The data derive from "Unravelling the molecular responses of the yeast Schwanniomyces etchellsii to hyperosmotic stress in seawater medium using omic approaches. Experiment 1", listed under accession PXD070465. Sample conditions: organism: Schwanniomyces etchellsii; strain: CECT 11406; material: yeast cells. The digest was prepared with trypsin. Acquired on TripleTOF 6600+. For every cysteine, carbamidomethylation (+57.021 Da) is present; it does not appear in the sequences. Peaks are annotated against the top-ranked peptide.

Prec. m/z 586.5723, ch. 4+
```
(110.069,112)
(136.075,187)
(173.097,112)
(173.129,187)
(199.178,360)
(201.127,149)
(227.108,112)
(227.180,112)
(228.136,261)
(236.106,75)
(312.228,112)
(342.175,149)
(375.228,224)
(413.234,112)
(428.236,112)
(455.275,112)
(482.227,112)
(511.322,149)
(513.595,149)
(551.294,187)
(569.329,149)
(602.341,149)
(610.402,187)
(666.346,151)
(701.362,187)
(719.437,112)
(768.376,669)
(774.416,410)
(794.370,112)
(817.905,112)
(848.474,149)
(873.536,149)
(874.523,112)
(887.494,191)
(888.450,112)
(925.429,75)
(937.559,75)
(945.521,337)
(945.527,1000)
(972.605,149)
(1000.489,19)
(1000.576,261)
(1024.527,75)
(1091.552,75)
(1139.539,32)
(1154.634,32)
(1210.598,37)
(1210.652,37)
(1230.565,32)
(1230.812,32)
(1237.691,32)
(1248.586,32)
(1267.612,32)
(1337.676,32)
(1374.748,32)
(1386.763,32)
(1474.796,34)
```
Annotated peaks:
375.228: y3
666.346: y5
768.376: y13++
817.905: y14++
312.228: b3
136.075: Imm-Y
Possible identities:
1) VVLVQVAVPSRGDVEEYQSLR [90%]
Modified residues: none
Precursor mass error: +0.3 ppm
Bonds covered: 5 of 20
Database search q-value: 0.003
Measured neutral mass: 2342.260 Da